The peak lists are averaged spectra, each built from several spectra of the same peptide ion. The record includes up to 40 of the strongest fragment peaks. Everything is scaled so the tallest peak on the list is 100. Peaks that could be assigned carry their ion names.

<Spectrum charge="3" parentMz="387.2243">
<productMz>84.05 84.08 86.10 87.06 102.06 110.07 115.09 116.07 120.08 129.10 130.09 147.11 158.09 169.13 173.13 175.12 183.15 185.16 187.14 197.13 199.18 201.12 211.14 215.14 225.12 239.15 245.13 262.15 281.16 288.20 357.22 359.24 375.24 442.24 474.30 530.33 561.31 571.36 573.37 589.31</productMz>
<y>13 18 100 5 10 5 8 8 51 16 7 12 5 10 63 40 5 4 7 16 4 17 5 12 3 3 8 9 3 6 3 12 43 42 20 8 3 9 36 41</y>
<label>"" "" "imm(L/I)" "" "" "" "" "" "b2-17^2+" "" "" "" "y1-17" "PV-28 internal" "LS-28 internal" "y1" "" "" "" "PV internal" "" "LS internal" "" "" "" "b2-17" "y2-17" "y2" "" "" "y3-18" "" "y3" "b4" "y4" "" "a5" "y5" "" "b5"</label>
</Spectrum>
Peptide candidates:
* VRADFPVLSR [0.99]
Monoisotopic mass: 1158.6509 Da
Source protein: Cysteine desulfurase (sufS, P77444)
Taxon: Escherichia coli

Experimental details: The sample derives from Escherichia coli. Fragmentation | HCD.